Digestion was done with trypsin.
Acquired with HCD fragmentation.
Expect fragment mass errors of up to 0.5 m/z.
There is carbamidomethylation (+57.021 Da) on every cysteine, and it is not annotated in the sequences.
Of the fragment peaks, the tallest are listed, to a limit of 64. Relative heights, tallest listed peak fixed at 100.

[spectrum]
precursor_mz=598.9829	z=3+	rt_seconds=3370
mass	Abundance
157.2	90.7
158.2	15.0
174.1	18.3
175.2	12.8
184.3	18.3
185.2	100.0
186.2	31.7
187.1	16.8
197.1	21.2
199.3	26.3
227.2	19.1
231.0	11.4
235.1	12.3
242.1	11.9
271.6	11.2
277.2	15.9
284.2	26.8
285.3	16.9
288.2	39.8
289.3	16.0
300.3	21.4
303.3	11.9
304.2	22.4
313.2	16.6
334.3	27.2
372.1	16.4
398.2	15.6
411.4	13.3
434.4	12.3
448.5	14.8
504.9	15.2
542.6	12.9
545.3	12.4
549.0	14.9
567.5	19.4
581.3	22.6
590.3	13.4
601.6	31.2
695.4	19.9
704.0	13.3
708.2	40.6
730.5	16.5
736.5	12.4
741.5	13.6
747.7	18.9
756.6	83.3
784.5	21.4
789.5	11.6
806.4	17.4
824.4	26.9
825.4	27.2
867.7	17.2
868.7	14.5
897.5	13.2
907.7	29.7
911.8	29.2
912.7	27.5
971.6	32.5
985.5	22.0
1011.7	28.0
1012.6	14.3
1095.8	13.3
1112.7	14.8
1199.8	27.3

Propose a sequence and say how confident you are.
AIVPSGASTGSHEALELR
How sure: confident
Could also be: none in contention

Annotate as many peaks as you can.
y2: 288.2
y5: 601.6
y6: 730.5
y7: 867.7
y7^2: 434.4
y9: 1011.7
y10: 1112.7
y11: 1199.8
y14^2: 708.2
y15^2: 756.6
y15^3: 504.9
y16^2: 806.4
b2: 185.2
b3: 284.2
b9: 784.5
a2 or y1-18: 157.2
y9 M+1: 1012.6